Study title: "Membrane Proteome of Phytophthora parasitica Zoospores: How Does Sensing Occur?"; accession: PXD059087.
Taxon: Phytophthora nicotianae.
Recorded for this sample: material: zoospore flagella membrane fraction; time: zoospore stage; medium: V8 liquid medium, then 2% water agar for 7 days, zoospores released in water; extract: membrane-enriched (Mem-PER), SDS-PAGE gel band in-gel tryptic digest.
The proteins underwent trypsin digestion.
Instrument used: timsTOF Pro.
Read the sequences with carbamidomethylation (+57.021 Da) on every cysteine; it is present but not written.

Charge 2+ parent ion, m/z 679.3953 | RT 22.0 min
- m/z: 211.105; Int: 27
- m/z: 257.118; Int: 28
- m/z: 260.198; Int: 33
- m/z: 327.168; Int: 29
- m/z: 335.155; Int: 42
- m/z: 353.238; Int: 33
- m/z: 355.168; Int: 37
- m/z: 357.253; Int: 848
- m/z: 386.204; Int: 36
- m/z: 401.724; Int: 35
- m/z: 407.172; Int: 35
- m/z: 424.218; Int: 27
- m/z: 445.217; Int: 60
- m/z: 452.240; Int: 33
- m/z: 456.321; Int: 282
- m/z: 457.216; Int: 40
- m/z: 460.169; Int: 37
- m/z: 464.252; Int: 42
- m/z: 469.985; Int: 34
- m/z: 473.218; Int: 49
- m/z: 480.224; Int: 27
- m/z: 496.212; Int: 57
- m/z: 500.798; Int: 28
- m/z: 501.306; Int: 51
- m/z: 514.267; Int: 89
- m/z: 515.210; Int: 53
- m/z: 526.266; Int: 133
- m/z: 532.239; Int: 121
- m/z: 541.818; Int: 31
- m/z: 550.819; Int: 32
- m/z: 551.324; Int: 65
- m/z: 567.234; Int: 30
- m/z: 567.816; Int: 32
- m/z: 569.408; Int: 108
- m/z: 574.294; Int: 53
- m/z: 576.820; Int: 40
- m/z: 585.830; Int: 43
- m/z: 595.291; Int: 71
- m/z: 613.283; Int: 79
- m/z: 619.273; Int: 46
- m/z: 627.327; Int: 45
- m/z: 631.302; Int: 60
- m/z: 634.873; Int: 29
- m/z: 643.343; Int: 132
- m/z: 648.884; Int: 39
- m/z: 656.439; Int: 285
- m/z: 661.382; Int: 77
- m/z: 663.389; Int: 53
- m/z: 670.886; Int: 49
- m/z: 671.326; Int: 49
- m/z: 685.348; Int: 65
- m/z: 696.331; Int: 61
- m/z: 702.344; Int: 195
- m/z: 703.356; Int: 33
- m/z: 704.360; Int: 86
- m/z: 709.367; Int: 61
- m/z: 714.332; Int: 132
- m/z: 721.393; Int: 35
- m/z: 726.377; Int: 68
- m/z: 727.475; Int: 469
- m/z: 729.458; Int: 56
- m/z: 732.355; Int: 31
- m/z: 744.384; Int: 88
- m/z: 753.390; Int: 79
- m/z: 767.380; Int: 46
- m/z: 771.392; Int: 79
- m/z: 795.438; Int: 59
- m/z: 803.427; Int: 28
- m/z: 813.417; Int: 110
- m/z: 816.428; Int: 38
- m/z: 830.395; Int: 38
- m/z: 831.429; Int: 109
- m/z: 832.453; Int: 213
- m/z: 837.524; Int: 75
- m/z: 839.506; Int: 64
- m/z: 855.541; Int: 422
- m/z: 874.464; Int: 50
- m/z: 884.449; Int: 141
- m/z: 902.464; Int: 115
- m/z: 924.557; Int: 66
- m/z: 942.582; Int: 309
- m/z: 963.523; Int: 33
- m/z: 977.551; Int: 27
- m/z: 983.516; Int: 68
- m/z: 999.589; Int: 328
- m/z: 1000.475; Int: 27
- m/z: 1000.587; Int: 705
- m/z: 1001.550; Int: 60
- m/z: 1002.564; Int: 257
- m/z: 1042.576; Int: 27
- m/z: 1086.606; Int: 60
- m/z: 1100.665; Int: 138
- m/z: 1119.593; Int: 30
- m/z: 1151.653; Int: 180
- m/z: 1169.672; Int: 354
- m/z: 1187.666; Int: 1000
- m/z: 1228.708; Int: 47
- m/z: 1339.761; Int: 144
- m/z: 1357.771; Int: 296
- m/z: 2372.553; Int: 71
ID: AVSTGSQASLVPIK (confidence 99%)
Modified residues: none
Molecular formula: C59H104N16O20
Calculated mass: 1356.7613 Da
Precursor mass error: +10.9 ppm
Intensity explained: 51%
Bond coverage: 11 of 13
Precursor neutral mass: 1356.776 Da
What each peak is: 260.198 = y2, 357.253 = y3, 456.321 = y4, 569.408 = y5, 656.439 = y6, 727.475 = y7, 855.541 = y8, 942.582 = y9, 999.589 = y10, 550.819 = y11^2, 1187.666 = y12, 631.302 = b7, 702.344 = b8, 902.464 = b10, 837.524 = y8-H2O, 924.557 = y9-H2O, 541.818 = y11-H2O^2, 1169.672 = y12-H2O, 585.830 = y12-NH3^2, 634.873 = y13-H2O^2, 884.449 = b10-H2O, 983.516 = b11-H2O, 874.464 = a10, 670.886 = precursor-NH3^2, 1357.771 = precursor